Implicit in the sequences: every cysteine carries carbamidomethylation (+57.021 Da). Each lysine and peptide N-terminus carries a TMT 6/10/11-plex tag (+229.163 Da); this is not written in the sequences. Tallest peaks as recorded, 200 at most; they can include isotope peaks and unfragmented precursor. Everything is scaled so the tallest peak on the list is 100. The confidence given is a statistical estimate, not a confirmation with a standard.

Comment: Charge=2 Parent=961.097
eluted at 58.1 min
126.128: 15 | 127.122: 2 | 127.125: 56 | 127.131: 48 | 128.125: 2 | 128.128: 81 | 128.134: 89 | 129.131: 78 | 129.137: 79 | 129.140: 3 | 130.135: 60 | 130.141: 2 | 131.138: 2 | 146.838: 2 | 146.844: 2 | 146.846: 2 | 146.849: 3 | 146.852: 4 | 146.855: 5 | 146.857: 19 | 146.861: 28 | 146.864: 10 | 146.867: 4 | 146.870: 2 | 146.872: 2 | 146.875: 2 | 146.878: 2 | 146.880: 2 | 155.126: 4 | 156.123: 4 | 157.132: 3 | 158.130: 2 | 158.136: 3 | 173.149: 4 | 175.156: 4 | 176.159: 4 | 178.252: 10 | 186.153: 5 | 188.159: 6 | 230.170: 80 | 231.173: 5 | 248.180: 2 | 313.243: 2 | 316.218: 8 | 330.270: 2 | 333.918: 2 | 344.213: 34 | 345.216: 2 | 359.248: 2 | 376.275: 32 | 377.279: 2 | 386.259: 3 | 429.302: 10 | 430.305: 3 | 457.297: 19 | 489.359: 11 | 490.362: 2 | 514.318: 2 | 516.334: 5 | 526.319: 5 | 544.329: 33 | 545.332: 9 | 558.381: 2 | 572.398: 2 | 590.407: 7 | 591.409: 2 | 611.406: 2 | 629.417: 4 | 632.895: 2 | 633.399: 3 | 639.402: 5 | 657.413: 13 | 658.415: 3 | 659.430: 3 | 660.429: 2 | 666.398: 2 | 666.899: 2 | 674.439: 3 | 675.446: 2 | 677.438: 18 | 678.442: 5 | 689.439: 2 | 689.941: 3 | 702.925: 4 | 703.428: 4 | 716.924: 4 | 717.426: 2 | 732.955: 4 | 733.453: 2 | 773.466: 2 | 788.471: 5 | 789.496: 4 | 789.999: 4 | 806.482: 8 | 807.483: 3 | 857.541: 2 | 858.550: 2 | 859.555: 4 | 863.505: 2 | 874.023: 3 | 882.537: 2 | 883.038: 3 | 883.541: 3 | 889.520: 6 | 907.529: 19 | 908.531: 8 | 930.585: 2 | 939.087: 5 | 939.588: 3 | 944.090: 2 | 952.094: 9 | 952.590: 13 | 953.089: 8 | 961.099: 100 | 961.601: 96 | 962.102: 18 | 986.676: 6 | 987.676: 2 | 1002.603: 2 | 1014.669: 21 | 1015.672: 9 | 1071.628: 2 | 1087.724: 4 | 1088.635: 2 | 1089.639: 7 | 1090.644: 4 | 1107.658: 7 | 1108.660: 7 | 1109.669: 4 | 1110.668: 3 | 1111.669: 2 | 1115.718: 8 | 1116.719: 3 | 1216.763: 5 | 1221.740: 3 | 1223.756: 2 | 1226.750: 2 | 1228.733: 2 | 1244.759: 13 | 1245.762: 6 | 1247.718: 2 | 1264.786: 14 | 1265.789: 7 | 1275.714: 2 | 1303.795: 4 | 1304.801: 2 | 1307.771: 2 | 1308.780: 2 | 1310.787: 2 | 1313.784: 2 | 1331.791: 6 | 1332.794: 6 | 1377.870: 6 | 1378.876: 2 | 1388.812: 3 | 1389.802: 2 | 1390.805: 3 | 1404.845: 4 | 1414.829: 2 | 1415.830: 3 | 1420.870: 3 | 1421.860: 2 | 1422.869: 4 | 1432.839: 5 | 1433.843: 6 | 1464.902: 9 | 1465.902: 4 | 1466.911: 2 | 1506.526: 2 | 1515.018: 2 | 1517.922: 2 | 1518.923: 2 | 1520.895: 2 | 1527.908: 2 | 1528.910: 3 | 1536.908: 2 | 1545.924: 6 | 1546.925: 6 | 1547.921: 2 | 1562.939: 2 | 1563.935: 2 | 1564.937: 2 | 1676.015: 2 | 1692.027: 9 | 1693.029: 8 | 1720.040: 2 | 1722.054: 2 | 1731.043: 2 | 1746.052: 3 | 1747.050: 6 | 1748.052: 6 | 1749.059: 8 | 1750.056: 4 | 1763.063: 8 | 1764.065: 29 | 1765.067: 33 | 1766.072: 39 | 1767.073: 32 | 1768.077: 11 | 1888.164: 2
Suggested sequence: NLSIKTESTLK
Match probability: 0.99
Modifications: only the fixed ones | Calculated monoisotopic mass: 1920.1864 Da | Intensity explained: 73% | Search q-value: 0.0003 | Taxon: Bos taurus | Precursor neutral mass: 1920.179 Da
Peak assignments: reporter at 126.128, reporter at 127.122, reporter at 127.125, reporter at 127.131, reporter at 128.125, reporter at 128.128, reporter at 128.134, reporter at 129.131, reporter at 129.137, reporter at 129.140, reporter at 130.135, reporter at 130.141, reporter at 131.138, cleaved tag at 230.170, cleaved tag 13C at 231.173, a1 at 316.218, b1 at 344.213, b1 13C at 345.216, y1-NH3 at 359.248, y1 at 376.275, y1 13C at 377.279, a2 at 429.302, a2 13C at 430.305, b2 at 457.297, y2 at 489.359, y2 13C at 490.362, a3 at 516.334, b3-H2O at 526.319, b3 at 544.329, b3 13C at 545.332, int SIK at 558.381, y3-H2O at 572.398, y3 at 590.407, y3 13C at 591.409, a4 at 629.417, y7^2+ at 632.895, b4-H2O at 639.402, b4 at 657.413, b4 13C at 658.415, y4-H2O at 659.430, y4-H2O 13C at 660.429, b8^2+ at 666.398, b8^2+ 13C at 666.899, y4 at 677.438, y4 13C at 678.442, y8^2+ at 689.439, b9^2+ at 716.924, b9^2+ 13C at 717.426, y9^2+ at 732.955, y9^2+ 13C at 733.453, b10^2+ at 773.466, y5-H2O at 788.471, y10^2+ at 789.496, y10^2+ 13C at 789.999, y5 at 806.482, y5 13C at 807.483, y6-H2O at 889.520, y6 at 907.529, y6 13C at 908.531, parent-H2O^2+ at 952.094, parent-NH3^2+ at 952.590, parent-NH3^2+ 13C at 953.089, parent^2+ at 961.099, parent^2+ 13C at 961.601, parent^2+ 13C2 at 962.102, a5 at 986.676, a5 13C at 987.676, b5 at 1014.669, b5 13C at 1015.672, a6 at 1087.724, b6 at 1115.718, b6 13C at 1116.719, a7 at 1216.763, b7-H2O at 1226.750, b7 at 1244.759, b7 13C at 1245.762, y7 at 1264.786, y7 13C at 1265.789, a8 at 1303.795, a8 13C at 1304.801, b8-H2O at 1313.784, b8 at 1331.791, b8 13C at 1332.794, y8 at 1377.870, y8 13C at 1378.876, a9 at 1404.845, b9-H2O at 1414.829, b9-H2O 13C at 1415.830, b9 at 1432.839, b9 13C at 1433.843, y9 at 1464.902, y9 13C at 1465.902, y9 13C2 at 1466.911, a10 at 1517.922, a10 13C at 1518.923, b10-H2O at 1527.908, b10-NH3 at 1528.910, b10 at 1545.924, b10 13C at 1546.925, b10 13C2 at 1547.921

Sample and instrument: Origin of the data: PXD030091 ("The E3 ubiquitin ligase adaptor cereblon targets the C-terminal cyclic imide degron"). The study's record names Homo sapiens and Bos taurus. The study maps C-terminal cyclic imide post-translational modifications in proteins and tests whether the E3 ligase adaptor cereblon recognises them as degrons. Proteomes of tissues (red blood cells, bovine lens) and human cell lines were profiled by TMT-labelled quantitative proteomics to see how cereblon regulates these modifications globally. Enzyme used for proteolysis: trypsin. Instrument: Orbitrap Fusion Lumos; fragmentation: HCD.